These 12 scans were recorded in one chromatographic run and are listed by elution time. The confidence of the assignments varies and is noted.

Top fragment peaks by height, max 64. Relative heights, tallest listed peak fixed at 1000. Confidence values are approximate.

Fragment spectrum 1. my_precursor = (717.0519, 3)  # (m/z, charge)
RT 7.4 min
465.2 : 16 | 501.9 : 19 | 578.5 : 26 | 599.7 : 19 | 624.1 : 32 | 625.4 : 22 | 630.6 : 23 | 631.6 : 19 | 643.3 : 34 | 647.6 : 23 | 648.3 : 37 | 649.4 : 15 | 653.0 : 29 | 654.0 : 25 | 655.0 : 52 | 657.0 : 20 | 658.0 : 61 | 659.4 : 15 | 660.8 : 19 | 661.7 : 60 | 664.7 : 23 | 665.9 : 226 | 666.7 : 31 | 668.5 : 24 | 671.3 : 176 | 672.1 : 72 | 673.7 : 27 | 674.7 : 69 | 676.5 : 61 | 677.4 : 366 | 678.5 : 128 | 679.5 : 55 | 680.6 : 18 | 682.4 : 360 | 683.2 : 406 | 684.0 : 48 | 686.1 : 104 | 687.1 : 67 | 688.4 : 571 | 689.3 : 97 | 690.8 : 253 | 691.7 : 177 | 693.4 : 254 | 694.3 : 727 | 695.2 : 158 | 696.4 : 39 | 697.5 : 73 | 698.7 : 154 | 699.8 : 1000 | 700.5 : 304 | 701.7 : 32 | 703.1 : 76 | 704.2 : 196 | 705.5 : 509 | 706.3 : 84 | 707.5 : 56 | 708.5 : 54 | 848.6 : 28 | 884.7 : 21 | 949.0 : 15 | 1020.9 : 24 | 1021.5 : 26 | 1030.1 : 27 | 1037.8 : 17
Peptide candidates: no confident match

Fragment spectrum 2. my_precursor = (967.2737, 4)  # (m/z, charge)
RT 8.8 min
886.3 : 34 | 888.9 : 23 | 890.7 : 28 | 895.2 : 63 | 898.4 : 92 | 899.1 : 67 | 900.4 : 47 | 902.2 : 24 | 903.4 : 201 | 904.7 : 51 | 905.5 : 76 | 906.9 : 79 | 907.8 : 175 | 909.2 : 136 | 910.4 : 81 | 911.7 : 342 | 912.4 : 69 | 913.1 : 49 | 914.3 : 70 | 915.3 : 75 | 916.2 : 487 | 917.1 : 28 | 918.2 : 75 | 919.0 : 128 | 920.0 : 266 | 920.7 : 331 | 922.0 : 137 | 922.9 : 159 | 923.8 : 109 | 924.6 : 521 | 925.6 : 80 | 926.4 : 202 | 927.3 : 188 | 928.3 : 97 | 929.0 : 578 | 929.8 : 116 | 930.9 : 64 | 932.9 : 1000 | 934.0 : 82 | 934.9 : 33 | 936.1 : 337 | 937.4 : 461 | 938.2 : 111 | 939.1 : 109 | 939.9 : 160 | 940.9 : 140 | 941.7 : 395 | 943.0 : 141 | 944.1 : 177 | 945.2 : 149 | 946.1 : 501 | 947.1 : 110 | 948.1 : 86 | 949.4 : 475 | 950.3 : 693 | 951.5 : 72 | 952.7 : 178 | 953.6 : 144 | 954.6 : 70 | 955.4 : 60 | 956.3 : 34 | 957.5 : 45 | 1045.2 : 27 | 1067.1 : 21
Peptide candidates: no confident match

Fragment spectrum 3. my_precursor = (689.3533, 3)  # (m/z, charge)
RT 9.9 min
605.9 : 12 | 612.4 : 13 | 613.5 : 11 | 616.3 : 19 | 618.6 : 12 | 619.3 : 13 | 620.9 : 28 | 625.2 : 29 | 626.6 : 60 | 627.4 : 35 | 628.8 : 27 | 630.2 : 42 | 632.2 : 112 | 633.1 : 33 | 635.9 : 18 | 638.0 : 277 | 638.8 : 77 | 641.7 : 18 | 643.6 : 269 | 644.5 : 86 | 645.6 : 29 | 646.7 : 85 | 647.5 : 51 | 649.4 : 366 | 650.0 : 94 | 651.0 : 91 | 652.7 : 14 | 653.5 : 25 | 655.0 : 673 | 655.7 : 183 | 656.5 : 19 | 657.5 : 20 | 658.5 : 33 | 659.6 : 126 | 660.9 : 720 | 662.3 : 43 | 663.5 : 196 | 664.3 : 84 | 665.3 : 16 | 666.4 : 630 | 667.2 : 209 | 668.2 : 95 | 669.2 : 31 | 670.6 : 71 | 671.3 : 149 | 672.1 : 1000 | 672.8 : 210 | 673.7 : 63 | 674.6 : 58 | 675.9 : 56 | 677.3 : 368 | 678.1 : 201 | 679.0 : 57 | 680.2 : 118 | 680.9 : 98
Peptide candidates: unknown

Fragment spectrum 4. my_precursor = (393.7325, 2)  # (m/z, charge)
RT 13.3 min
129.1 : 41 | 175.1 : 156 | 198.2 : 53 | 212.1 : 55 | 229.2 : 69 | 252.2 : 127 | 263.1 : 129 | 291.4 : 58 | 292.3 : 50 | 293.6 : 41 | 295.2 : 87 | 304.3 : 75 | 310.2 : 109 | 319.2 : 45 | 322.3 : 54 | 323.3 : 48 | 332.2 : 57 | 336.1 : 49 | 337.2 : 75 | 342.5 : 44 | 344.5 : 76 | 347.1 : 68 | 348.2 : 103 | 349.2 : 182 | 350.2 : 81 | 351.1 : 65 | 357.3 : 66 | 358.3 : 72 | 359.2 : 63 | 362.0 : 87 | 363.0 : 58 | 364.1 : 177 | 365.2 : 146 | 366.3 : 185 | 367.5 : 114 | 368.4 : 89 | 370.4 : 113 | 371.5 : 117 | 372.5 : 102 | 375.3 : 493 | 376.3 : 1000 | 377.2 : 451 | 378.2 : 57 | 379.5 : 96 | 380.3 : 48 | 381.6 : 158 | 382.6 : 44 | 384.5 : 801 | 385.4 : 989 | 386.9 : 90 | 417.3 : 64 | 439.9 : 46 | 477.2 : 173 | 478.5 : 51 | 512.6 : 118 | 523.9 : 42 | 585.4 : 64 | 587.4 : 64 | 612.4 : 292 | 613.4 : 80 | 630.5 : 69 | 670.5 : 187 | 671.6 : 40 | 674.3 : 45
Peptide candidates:
1. VGGRLER | 0.65
2. something else | 0.35
Peak annotations:
129.1 → a2
175.1 → y1
304.3 → y2
370.4 → b4
384.5 → prec-H2O^2+
417.3 → y3
612.4 → b6
613.4 → b6 isotope
630.5 → y5
670.5 → y6-NH3
671.6 → y6-NH3 isotope

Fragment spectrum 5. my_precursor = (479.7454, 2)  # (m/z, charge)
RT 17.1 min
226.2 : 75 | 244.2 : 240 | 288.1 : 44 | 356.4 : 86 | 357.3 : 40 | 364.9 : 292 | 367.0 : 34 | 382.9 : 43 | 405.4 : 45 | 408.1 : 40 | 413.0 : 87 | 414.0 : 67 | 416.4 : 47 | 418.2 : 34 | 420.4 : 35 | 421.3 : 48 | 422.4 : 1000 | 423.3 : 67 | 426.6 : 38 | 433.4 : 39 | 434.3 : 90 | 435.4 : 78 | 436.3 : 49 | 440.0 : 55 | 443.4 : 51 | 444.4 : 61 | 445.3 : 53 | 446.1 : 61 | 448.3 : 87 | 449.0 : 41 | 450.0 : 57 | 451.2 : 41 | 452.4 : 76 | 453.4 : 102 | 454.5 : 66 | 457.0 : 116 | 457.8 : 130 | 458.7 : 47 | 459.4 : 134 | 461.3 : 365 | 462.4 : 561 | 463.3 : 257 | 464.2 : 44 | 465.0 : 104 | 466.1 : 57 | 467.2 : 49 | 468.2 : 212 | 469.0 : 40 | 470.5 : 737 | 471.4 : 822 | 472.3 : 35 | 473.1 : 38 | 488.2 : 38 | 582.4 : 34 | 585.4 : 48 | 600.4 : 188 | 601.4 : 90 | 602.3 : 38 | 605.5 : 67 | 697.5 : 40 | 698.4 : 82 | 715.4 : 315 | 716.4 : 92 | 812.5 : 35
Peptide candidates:
1. NDKEDIPK | 0.98
Peak annotations:
226.2 → y2-H2O
244.2 → y2
356.4 → y6-H2O^2+
470.5 → prec-H2O^2+
698.4 → b6-NH3
715.4 → b6
716.4 → b6 isotope
812.5 → b7

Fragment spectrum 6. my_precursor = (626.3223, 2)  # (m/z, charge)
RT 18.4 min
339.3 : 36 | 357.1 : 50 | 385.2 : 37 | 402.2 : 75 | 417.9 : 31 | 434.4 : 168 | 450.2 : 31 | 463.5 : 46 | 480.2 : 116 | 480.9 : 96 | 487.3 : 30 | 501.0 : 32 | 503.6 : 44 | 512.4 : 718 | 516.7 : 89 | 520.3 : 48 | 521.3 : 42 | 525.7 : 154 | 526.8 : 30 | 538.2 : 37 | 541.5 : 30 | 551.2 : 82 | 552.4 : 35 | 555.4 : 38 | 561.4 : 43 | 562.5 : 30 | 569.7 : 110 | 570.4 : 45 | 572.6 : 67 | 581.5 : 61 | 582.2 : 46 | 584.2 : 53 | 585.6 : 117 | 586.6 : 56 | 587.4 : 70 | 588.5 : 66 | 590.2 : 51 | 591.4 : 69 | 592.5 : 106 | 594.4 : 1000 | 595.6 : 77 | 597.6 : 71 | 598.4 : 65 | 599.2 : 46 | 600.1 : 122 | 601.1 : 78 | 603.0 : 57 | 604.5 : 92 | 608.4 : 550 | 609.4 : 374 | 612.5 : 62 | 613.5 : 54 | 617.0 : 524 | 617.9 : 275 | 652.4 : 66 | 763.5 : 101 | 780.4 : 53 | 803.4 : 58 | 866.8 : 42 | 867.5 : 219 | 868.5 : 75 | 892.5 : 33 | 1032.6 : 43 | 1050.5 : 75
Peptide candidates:
1. LDGVSQTTM(+15.99)KR | 0.90
Peak annotations:
357.1 → a4
385.2 → b4
434.4 → y7^2+
450.2 → y3
512.4 → y9^2+
551.2 → y4
552.4 → y4 isotope
569.7 → y10^2+
582.2 → b6-H2O
600.1 → b6
617.0 → prec-H2O^2+
652.4 → y5
763.5 → y6-NH3
780.4 → y6
867.5 → y7
868.5 → y7 isotope

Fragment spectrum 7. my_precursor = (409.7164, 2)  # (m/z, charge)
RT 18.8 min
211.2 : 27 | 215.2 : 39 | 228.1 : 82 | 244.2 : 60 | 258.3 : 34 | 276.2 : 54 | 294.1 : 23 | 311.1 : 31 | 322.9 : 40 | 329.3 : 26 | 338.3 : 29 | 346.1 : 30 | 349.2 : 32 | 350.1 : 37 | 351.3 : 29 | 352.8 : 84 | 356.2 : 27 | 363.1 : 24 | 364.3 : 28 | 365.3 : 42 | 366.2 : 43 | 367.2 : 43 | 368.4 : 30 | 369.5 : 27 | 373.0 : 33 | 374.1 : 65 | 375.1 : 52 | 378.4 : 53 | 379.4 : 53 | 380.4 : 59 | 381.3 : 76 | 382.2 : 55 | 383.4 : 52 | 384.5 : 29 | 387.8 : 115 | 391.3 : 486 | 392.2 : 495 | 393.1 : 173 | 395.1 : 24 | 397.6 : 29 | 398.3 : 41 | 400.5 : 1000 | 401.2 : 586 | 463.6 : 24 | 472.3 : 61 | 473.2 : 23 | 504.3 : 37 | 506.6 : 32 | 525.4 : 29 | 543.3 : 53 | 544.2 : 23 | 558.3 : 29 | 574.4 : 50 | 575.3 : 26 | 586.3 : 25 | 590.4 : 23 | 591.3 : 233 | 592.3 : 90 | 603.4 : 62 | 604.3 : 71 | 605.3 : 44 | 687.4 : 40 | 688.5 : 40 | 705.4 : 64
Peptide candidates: none found

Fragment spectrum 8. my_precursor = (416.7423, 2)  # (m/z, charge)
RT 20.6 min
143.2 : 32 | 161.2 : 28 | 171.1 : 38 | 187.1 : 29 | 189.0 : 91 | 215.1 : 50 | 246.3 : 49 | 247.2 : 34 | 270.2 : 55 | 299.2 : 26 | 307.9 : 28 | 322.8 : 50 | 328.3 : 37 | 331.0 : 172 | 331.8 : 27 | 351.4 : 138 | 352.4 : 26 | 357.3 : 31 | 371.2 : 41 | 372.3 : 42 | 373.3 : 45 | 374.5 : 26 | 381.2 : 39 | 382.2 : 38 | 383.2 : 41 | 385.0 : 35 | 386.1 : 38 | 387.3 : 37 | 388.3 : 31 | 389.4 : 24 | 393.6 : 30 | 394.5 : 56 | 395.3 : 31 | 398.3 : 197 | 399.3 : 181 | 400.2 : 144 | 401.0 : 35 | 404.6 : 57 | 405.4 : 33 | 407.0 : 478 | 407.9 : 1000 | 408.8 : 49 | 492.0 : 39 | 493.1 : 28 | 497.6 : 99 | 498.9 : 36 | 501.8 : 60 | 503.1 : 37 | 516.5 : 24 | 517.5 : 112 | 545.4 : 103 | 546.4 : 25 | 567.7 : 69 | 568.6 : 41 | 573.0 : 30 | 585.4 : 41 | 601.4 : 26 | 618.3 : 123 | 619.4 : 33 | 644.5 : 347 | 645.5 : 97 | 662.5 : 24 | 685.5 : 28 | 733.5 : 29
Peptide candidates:
1. STVEVVAK | 0.50
2. something else | 0.50
Peak annotations:
161.2 → a2
171.1 → b2-H2O
189.0 → b2
270.2 → b3-H2O
398.3 → y4-H2O
407.9 → prec-H2O^2+
516.5 → b5
545.4 → y5
546.4 → y5 isotope
644.5 → y6
645.5 → y6 isotope

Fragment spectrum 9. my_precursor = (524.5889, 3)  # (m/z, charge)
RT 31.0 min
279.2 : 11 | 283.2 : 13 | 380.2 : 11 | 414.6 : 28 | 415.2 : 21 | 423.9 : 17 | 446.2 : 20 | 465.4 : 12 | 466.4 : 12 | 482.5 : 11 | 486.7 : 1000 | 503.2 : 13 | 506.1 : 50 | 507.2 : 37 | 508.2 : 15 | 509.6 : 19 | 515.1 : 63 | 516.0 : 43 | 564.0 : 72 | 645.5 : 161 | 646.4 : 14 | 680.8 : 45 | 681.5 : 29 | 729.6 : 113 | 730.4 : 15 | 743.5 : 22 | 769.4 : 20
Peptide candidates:
1. GGPAYYM(+15.99)EQGLNKK | 0.90
Peak annotations:
446.2 → b5
486.7 → y12^3+
564.0 → y9^2+
645.5 → y10^2+
680.8 → y11^2+
729.6 → y12^2+

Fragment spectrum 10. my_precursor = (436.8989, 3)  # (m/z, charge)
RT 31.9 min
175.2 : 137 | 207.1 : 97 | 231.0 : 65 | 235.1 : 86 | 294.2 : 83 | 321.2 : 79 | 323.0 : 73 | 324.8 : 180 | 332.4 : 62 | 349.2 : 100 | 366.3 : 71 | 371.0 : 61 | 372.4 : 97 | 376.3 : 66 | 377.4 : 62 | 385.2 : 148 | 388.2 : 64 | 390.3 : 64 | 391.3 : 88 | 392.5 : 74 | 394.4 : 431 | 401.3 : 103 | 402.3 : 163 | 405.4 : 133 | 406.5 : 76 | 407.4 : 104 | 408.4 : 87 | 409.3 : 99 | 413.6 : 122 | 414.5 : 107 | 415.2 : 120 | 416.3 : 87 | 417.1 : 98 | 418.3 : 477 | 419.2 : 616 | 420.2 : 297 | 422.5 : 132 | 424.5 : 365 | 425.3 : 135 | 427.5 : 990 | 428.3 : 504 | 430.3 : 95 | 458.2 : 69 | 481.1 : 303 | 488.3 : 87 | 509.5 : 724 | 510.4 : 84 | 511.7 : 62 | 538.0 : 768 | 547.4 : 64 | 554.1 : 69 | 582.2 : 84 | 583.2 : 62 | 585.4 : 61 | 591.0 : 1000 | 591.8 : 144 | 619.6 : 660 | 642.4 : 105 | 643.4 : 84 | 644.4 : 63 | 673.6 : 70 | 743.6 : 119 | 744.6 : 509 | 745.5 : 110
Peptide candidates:
1. AGYGIIKEESNK | 0.50
2. something else | 0.50
Peak annotations:
349.2 → b4
394.4 → y10^3+
417.1 → b8^2+
424.5 → y7^2+
481.1 → y8^2+ or b9^2+
509.5 → y9^2+
591.0 → y10^2+
619.6 → y11^2+

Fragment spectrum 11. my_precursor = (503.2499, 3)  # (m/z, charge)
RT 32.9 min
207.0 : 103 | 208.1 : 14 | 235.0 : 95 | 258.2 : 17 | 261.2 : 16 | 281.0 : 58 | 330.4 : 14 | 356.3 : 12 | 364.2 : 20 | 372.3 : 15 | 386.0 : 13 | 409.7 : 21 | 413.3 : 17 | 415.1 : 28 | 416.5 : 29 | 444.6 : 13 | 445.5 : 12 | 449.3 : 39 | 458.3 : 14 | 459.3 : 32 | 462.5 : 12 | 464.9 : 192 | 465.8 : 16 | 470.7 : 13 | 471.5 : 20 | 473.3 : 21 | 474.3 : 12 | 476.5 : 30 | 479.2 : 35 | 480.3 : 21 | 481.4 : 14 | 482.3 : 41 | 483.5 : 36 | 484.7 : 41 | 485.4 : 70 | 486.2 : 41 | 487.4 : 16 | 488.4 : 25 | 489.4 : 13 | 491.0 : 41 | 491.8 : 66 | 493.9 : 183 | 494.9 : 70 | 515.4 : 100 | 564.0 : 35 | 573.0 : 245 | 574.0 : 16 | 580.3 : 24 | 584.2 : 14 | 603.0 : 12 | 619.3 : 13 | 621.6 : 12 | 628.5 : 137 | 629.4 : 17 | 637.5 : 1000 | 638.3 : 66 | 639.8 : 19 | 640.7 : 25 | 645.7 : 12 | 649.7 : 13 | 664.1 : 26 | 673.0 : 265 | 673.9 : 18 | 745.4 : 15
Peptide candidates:
1. YAEDTPSGGDIKVR | 0.90
Peak annotations:
207.0 → a2
235.0 → b2
416.5 → y8^2+
464.9 → y9^2+
479.2 → b4
515.4 → y4 or y10^2+
573.0 → y11^2+
580.3 → b5
628.5 → y12-H2O^2+
637.5 → y12^2+
673.0 → y13^2+

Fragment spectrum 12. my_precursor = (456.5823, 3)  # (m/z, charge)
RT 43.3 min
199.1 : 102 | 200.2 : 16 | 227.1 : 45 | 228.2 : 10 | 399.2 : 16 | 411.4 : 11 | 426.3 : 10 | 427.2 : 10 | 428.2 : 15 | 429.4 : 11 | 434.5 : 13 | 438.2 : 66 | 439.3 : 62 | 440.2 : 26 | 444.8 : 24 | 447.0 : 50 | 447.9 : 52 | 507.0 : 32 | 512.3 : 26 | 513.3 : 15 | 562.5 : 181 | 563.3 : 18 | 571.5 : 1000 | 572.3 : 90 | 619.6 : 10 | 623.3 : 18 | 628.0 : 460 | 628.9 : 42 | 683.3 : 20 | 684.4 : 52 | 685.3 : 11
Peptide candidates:
1. IIENFKNNFTK | 0.80
2. something else | 0.20
Peak annotations:
199.1 → a2
227.1 → b2
507.0 → y8^2+
562.5 → y9-H2O^2+
571.5 → y9^2+
628.0 → y10^2+

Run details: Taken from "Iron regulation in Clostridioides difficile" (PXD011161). Species sampled: Clostridioides difficile 050-P50-2011. Cells lysed by sonication in urea/thiourea/CHAPS buffer, acetone precipitation, SDS-PAGE with lanes cut into 10 slices, in-gel trypsin digestion; nanoLC (self-packed C18, 80 min acetic acid/acetonitrile gradient) on an Orbitrap Elite. Conditions of this sample: material: cells (cytoplasmic proteome); genotype: wild type; treatment: low iron; dose: 0.2 µM iron; time: exponential growth phase; medium: Clostridium difficile minimal medium (CDMM). Peptides were generated by digestion with trypsin. The fragmentation method was CID, and the measurements were made on LTQ Orbitrap Elite. Fragment tolerance: 0.5 m/z.